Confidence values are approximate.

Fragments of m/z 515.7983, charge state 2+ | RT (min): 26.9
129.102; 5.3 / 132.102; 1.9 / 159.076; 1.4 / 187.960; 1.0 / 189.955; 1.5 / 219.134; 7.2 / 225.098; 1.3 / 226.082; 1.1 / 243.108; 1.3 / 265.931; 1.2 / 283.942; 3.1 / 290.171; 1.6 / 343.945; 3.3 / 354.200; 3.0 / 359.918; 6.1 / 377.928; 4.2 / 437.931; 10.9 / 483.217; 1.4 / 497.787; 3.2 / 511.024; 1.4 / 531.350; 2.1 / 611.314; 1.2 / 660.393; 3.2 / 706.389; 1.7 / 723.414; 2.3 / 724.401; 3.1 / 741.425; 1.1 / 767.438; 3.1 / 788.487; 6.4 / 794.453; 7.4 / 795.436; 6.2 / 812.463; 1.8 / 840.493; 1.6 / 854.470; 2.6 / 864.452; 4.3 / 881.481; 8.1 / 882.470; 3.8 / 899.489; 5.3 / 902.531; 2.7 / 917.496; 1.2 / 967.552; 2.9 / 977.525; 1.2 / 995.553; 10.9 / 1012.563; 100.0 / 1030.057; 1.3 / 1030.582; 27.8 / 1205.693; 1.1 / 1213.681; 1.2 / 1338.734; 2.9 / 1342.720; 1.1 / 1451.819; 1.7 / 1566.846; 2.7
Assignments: y1 = 132.102, y2 = 219.134, y3 = 290.171, y5 = 531.350, y6 = 660.393, y7 = 788.487, y8 = 902.531, b2 = 243.108, b6 = 741.425, b7 = 812.463, b8 = 899.489, b2-H2O = 225.098, b2-NH3 = 226.082, b4-NH3 = 483.217, b5-NH3 = 611.314, b6-H2O = 723.414, b6-NH3 = 724.401, b7-H2O = 794.453, b7-NH3 = 795.436, b8-H2O = 881.481, b8-NH3 = 882.470, p = 1030.582
Call: QNKEKIASL
Certainty: firm, 99%
Alternatives: none
Modified residues: none
Precursor mass error: +0.2 ppm
Explained intensity: 35%
Bonds covered: 7 of 8
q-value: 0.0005
Protein match: Fanconi anemia group D2 protein (FANCD2, Q9BXW9)
Residues: 1150-1158
Measured neutral mass: 1029.582 Da

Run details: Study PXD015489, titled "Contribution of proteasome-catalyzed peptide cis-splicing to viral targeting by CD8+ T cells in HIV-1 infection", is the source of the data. The sample was obtained from Homo sapiens. Conditions of this sample: strain: C8166; material: T cell line cells; treatment: uninfected; extract: HLA class I-bound peptides (W6/32 immunoprecipitation). Enzyme field: none; sample not digested. For these measurements the instrument was Orbitrap Fusion Lumos.